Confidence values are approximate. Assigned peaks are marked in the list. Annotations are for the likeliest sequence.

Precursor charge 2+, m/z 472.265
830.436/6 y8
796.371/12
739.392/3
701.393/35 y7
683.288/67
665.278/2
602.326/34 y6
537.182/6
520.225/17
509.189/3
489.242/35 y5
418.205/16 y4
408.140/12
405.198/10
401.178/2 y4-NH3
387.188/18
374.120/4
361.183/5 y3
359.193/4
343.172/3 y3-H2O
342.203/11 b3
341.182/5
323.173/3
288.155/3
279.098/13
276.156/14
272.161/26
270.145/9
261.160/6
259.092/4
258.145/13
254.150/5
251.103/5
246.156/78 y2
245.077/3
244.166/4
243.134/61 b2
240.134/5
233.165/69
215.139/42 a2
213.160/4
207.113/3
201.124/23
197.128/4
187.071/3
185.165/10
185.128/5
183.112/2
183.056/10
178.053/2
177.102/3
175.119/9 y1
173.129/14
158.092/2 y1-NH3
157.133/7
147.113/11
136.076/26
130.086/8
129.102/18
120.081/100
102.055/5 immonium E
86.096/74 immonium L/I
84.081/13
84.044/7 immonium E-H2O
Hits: {"LEVLAGN[Deamidated]AR": "99%"}
Molecular formula: C40H70N12O14; Explained intensity: 41%; Cleavages seen: 8 of 8; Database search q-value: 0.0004; From protein: DUF21 domain-containing protein (KIW84_020221, A0A9D4Y6S5); Protein positions: 597-605; Observed mass: 942.515 Da; Residues the ladder does not order: none

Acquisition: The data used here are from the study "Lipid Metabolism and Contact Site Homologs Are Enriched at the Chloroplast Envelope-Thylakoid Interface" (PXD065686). Sample: Lathyrus oleraceus. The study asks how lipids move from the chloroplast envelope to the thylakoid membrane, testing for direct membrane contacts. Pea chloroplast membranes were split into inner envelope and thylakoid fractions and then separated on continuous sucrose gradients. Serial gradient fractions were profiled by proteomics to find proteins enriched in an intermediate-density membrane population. Sample details: material: chloroplast membrane fraction; extract: sucrose gradient membrane fraction, in-gel tryptic digest. Digestion was done with trypsin. Measured on Orbitrap Eclipse.